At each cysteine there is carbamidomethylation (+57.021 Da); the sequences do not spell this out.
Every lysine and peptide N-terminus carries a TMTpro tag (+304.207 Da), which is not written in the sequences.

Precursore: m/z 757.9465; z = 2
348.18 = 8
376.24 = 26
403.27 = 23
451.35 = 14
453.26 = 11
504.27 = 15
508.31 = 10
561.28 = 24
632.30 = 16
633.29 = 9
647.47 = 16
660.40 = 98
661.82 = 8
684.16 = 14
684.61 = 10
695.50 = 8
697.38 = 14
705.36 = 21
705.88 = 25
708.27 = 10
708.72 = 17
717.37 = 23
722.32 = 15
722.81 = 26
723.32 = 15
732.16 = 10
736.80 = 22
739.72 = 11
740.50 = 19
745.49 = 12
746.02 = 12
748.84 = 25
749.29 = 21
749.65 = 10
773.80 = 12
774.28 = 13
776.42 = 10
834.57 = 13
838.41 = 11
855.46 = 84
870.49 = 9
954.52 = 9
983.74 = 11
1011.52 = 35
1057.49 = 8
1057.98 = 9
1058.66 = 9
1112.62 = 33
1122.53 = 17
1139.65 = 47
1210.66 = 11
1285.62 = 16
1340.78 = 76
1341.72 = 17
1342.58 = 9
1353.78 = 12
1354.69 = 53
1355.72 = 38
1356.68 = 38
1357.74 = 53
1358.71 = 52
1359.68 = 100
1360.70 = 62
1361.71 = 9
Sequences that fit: {"AQGVPLLEIDR": 0.99}
Bond coverage: 8 of 10
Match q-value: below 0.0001
Taxon: Streptomyces formicae
Interpreted peaks: 348.18: a1; 376.24: b1; 403.27: y3; 504.27: b2; 561.28: b3; 632.30: a4; 660.40: b4; 740.50: b5-NH3 or y6-H2O; 748.84: parent-H2O++; 838.41: y7-NH3; 855.46: y7; 870.49: b6; 954.52: y8; 983.74: b7; 1011.52: y9; 1112.62: b8; 1139.65: y10; 1340.78: b10; 1341.72: b10 isotope

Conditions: Origin (species): Streptomyces formicae. Recorded for this sample: material: whole-cell biomass; medium: SFM agar; time: 5 days growth. Proteolysis: trypsin. Acquisition: CID on Orbitrap Eclipse. Fragments were measured at unit resolution, so match them within 0.5 m/z.